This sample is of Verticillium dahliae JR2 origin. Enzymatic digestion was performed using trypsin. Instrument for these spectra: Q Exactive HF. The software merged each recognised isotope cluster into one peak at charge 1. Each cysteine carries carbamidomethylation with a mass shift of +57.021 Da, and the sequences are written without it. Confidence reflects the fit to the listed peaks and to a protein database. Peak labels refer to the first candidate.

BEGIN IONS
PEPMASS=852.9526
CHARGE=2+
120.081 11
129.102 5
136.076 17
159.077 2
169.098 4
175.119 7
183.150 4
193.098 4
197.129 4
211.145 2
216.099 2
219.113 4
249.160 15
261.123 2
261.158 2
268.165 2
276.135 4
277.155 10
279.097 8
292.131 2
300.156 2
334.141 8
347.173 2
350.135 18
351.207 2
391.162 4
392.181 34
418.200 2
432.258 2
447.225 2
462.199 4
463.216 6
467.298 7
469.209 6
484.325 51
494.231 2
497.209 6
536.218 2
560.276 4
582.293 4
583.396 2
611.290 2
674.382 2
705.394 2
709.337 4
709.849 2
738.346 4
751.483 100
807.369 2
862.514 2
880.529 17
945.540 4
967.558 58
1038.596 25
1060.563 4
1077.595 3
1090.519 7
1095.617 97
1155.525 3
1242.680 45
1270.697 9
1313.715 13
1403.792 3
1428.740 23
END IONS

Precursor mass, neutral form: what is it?
From (m/z − 1.00728) × 2 we get 1703.891 Da.

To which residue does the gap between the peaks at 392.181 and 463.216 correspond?
The match is alanine (A): gap 71.035, residue mass 71.037.

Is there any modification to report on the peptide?
No reportable modification.

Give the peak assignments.
175.119: y1 +R | 484.325: y4 +PVL | 583.396: y5 +V | 751.483: y7 +PA | 880.529: y8 +E | 967.558: y9 +S | 1038.596: y10 +A | 1095.617: y11 +G | 1242.680: y12 +F | 1313.715: y13 +A | 1428.740: y14 +D | 277.155: b2 +IY | 392.181: b3 +D | 463.216: b4 +A | 738.346: b7 +FGA | 467.298: y4-NH3 | 862.514: y8-H2O | 432.258: y8-NH3²⁺ | 1077.595: y11-H2O | 807.369: b8-H2O | 249.160: a2 | 159.077: int AS | 169.098: int PA | 197.129: int VP | 216.099: int GAS | 219.113: int AF | 268.165: int PAV | 276.135: int AFG | 279.097: int YD | 334.141: int DAF | 347.173: int AFGA | 350.135: int YDA | 391.162: int DAFG | 120.081: imm(F) | 136.076: imm(Y)

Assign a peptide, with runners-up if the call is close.
IYDAFGASEPAVPVLR
Conf.: 0.99

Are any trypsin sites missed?
Zero missed sites.

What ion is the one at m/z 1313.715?
It is y13 at m/z 1313.715: the last 13 residues (AFGASEPAVPVLR), charge 1+.